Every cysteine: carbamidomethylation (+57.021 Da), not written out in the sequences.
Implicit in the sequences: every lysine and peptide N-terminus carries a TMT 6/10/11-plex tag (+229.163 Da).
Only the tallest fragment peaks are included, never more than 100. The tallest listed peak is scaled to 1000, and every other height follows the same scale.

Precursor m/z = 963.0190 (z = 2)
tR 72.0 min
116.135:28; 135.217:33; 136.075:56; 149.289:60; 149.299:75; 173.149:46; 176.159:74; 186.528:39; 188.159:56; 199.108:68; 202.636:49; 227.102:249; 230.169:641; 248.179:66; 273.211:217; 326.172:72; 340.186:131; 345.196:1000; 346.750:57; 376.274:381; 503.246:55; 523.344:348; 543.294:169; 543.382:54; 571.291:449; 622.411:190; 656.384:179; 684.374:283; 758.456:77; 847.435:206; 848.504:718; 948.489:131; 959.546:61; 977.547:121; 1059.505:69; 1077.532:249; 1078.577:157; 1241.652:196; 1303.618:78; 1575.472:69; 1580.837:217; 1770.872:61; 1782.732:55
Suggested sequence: DPEIYTEPEVFK - 0.99
Modifications: only the fixed ones
Chemical formula: C84[13C]8H139N15[15N]2O27
Calculated monoisotopic mass: 1924.0235 Da
Backbone bonds with an ion: 9 of 11
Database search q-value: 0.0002
From protein: Prostacyclin synthase (Ptgis, O35074)
Location: 395-406
Measured neutral mass: 1924.023 Da
Residues the ladder does not order: P2-E3, P8-E9
Annotated peaks: 345.196 = b1, 848.504 = y5, 230.169 = intact tag, 571.291 = b3, 376.274 = y1, 523.344 = y2, 684.374 = b4, 1077.532 = b7, 227.102 = internal-PE, 1580.837 = y11, 847.435 = b5, 1241.652 = y8, 622.411 = y3, 543.294 = a3, 340.186 = internal-PEI, 948.489 = b6, 977.547 = y6, 1303.618 = b9, 326.172 = internal-PEV, 1059.505 = b7-H2O, 199.108 = internal-PE-CO, 959.546 = y6-H2O, 136.075 = immonium Y, 503.246 = internal-PEIY

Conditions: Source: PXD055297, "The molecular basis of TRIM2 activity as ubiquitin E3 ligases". The study covers Homo sapiens and Mus musculus. Recorded for this sample: method: TMT isobaric labelling, high pH reversed-phase fractionation, nanoLC-MS/MS DDA; fraction: fraction 7. Cleaved with trypsin. Method used for fragmentation: HCD.